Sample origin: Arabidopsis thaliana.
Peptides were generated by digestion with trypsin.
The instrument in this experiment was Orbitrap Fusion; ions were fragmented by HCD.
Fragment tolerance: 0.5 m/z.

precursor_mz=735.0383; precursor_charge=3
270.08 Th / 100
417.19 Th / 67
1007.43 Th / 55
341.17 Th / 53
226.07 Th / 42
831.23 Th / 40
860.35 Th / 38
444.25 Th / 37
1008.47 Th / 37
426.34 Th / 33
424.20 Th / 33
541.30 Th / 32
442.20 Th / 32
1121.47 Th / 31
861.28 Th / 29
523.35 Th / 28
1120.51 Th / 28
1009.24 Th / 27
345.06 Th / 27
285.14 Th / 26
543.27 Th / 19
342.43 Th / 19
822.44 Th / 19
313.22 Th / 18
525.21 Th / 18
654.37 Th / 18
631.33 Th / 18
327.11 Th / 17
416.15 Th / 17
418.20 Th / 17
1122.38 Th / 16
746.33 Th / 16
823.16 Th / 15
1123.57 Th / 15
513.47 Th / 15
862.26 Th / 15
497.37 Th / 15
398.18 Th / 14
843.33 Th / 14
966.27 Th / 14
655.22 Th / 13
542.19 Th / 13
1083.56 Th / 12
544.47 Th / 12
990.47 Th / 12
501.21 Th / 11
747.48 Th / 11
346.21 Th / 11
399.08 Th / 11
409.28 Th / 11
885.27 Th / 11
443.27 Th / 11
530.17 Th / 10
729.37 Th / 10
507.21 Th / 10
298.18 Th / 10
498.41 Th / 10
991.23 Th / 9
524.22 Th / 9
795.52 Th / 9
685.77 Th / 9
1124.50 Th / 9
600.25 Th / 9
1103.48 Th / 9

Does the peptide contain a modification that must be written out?
No, nothing to report.

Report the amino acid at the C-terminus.
Asparagine, symbol N.

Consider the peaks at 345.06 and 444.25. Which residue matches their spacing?
Gap of 99.19 observed, consistent with residue mass 99.07 for valine (V).

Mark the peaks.
270.08 (y2+); 417.19 (y3+); 530.17 (y4+); 631.33 (y5+); 746.33 (y6+); 860.35 (y7+); 1007.43 (y8+); 1120.51 (y9+); 831.23 (y14++); 345.06 (b4+); 444.25 (b5+); 543.27 (b6+); 442.20 (b9++); 1083.56 (b11+); 843.33 (y7-NH3+); 1103.48 (y9-NH3+); 327.11 (b4-H2O+); 418.20 (y3+ M+1); 1008.47 (y8+ M+1)

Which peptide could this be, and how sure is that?
SSIGVVPQDTVLFNDTIFHN
Confidence in the match: 99%
Alternatives: none

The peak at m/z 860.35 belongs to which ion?
m/z 860.35 is identified as y7+, representing the last 7 residues (NDTIFHN), charge 1+.